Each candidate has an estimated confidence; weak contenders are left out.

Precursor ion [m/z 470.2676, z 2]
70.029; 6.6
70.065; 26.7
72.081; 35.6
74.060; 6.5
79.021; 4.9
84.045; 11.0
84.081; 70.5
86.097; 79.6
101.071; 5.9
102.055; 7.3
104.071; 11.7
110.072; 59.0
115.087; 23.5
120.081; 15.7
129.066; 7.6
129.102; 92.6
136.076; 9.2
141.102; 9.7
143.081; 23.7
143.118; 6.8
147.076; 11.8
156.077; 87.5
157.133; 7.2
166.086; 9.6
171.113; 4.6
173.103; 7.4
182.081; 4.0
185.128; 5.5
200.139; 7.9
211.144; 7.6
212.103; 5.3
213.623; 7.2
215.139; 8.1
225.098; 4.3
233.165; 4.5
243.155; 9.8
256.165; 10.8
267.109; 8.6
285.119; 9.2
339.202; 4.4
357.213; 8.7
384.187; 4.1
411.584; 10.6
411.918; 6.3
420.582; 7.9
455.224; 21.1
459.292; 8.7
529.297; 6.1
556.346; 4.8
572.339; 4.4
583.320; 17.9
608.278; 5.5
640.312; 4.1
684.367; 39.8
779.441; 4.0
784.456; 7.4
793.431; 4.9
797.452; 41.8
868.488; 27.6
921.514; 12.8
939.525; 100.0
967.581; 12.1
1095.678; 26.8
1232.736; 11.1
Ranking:
#1 AALTKAVEH, 99%
Explained intensity: 67% | Bonds covered: 8 of 8 | Protein's organism: Bos taurus | Order not fixed by the main ion series: none
Annotated peaks:
70.029; 6.6 "n/a"
70.065; 26.7 "n/a"
72.081; 35.6 "imm. V"
74.060; 6.5 "imm. T"
79.021; 4.9 "n/a"
84.045; 11.0 "imm. E-H2O"
84.081; 70.5 "imm. K-NH3"
86.097; 79.6 "imm. L/I"
101.071; 5.9 "n/a"
102.055; 7.3 "imm. E"
104.071; 11.7 "n/a"
110.072; 59.0 "imm. H"
115.087; 23.5 "a2"
120.081; 15.7 "n/a"
129.066; 7.6 "n/a"
129.102; 92.6 "n/a"
136.076; 9.2 "n/a"
141.102; 9.7 "n/a"
143.081; 23.7 "b2"
143.118; 6.8 "int(AV-CO)"
147.076; 11.8 "n/a"
156.077; 87.5 "y1"
157.133; 7.2 "int(AL-CO)"
166.086; 9.6 "n/a"
171.113; 4.6 "int(AV)"
173.103; 7.4 "n/a"
182.081; 4.0 "n/a"
185.128; 5.5 "int(AL)"
200.139; 7.9 "int(KA)"
211.144; 7.6 "n/a"
212.103; 5.3 "n/a"
213.623; 7.2 "n/a"
215.139; 8.1 "int(LT)"
225.098; 4.3 "n/a"
233.165; 4.5 "n/a"
243.155; 9.8 "b5++"
256.165; 10.8 "b3"
267.109; 8.6 "y2-H2O"
285.119; 9.2 "y2"
339.202; 4.4 "b4-H2O"
357.213; 8.7 "b4"
384.187; 4.1 "y3"
411.584; 10.6 "n/a"
411.918; 6.3 "n/a"
420.582; 7.9 "n/a"
455.224; 21.1 "y4"
459.292; 8.7 "n/a"
529.297; 6.1 "n/a"
556.346; 4.8 "b6"
572.339; 4.4 "n/a"
583.320; 17.9 "y5"
608.278; 5.5 "n/a"
640.312; 4.1 "n/a"
684.367; 39.8 "y6"
779.441; 4.0 "y7-H2O"
784.456; 7.4 "b8"
793.431; 4.9 "n/a"
797.452; 41.8 "y7"
868.488; 27.6 "y8"
921.514; 12.8 "n/a"
939.525; 100.0 "precursor"
967.581; 12.1 "n/a"
1095.678; 26.8 "n/a"
1232.736; 11.1 "n/a"

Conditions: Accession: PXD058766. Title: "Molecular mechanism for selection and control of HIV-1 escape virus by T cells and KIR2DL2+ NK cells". Organisms in this study: Homo sapiens and Human immunodeficiency virus 1. The sample: strain: CD4.221-C*12:02; material: B lymphoblastoid cells; treatment: HIV-1 NL4-3 PolV472A infection; genotype: virus Pol V472A mutant; time: 3 days post infection; extract: HLA class I peptides (W6/32 immunoprecipitation); fraction: odd fraction pool. Peptides analyzed as is, no protease digest. Note that the instrument was Q Exactive HF.